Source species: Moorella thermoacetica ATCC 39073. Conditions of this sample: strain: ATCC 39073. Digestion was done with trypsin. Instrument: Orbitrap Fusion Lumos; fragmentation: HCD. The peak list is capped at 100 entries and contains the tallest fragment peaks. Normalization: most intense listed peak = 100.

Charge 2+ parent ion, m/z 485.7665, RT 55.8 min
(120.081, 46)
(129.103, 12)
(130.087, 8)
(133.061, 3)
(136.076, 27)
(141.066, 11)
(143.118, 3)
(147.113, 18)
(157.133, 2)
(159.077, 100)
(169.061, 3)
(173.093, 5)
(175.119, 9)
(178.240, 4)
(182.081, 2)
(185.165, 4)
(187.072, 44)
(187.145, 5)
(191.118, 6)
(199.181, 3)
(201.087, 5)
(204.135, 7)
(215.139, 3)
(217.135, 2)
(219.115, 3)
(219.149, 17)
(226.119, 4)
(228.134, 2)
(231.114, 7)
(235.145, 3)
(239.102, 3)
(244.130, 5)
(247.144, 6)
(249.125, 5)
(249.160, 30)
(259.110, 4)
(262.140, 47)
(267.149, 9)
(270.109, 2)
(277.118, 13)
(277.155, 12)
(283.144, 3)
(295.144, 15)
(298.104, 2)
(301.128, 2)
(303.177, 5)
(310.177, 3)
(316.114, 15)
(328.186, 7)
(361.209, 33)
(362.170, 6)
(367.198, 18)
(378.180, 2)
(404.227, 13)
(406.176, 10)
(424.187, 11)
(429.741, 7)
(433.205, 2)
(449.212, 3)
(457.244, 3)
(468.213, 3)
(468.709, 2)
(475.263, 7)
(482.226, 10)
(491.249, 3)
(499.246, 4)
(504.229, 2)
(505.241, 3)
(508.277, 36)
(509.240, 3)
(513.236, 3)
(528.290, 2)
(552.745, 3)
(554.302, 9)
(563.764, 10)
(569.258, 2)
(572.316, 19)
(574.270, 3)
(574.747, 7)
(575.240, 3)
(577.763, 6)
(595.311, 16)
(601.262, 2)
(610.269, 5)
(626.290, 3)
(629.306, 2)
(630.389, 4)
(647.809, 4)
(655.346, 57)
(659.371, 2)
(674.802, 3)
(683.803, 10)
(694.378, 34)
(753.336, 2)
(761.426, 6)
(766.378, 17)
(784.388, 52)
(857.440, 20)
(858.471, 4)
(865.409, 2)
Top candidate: IYVLDYGK (very strong, 99%)
Chemical formula: C47H71N9O13; Calculated mass: 969.5171 Da; Explained intensity: 20%; Cleavages seen: 7 of 7; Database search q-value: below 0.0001; Measured neutral mass: 969.518 Da
Peak identities: {"147.113": "y(1)", "204.135": "y(2)", "367.198": "y(3)", "482.226": "y(4)", "595.311": "y(5)", "694.378": "y(6)", "857.440": "y(7)", "277.155": "b(2)", "129.103": "y(1)-H2O", "130.087": "y(1)-NH3", "249.160": "a(2)", "136.076": "immonium Y"}
Another precursor seems to contribute: DAEFFVDK (2+), giving b(2) 187.072, y(2) 262.140, b(3) 316.114, y(3) 361.209, y(4) 508.277, y(5) 655.346, y(6) 784.388